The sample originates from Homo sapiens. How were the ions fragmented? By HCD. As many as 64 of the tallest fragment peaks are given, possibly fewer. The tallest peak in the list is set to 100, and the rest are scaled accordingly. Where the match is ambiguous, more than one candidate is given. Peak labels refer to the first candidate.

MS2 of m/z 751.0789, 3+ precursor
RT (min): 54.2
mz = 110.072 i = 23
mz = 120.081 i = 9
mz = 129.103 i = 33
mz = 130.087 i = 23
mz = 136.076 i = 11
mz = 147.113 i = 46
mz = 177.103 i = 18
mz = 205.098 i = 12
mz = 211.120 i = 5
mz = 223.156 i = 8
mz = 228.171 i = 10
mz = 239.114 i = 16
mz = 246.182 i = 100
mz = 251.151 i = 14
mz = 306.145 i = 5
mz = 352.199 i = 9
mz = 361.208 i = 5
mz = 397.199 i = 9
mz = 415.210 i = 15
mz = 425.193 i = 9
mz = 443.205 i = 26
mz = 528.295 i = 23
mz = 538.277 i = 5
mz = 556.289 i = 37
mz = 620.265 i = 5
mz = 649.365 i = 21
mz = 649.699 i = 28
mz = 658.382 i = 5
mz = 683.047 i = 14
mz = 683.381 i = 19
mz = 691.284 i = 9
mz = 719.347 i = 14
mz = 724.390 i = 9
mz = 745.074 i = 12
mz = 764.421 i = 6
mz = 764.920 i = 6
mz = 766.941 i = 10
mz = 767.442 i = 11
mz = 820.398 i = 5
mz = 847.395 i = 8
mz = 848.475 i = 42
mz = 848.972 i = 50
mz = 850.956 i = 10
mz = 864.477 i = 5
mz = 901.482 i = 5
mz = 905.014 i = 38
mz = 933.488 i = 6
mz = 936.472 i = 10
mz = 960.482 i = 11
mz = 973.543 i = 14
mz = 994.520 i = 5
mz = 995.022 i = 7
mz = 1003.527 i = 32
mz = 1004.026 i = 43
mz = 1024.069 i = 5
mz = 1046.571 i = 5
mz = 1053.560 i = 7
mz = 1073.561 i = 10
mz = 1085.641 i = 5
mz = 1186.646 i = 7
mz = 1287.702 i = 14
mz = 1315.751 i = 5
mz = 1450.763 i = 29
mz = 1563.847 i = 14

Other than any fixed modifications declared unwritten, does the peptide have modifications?
The answer is no.

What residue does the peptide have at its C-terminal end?
K, lysine.

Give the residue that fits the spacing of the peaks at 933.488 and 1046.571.
Between the peaks lies a gap of 113.083, matching leucine or isoleucine (L/I), for which the residue mass is 113.084.

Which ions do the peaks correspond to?
147.113 y(1) +K, 246.182 y(2) +V, 361.208 y(3) +D, 724.390 y(6) +LSY, 936.472 y(8) +PD, 766.941 y(13)²⁺, 848.475 y(14)²⁺ +Y, 905.014 y(15)²⁺ +L, 973.543 y(16)²⁺ +H, 649.365 y(16)³⁺, 1024.069 y(17)²⁺ +T, 683.047 y(17)³⁺, 205.098 b(2) +GF, 306.145 b(3) +T, 443.205 b(4) +H, 556.289 b(5) +L, 719.347 b(6) +Y, 820.398 b(7) +T, 933.488 b(8) +L, 1046.571 b(9) +I, 1315.751 b(11) +LR, 658.382 b(11)²⁺, 764.421 b(13)²⁺ +PD, 864.477 b(15)²⁺ +LS, 1003.527 b(17)²⁺ +YD, 129.103 y(1)-H2O, 130.087 y(1)-NH3, 228.171 y(2)-H2O, 425.193 b(4)-H2O, 538.277 b(5)-H2O, 994.520 b(17)-H2O²⁺, 177.103 a(2), 415.210 a(4), 528.295 a(5), 745.074 precursor-H2O³⁺, 211.120 internal-TH-CO, 223.156 internal-HL-CO, 239.114 internal-TH, 251.151 internal-HL, 352.199 internal-THL, 110.072 Imm-H, 120.081 Imm-F, 136.076 Imm-Y, 649.699 y(16)³⁺ M+1, 683.381 y(17)³⁺ M+1, 764.920 b(13)²⁺ M+1, 767.442 y(13)²⁺ M+1, 848.972 y(14)²⁺ M+1, 995.022 b(17)-H2O²⁺ M+1, 1004.026 b(17)²⁺ M+1

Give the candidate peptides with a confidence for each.
GFTHLYTLILRPDLSYDVK [0.99]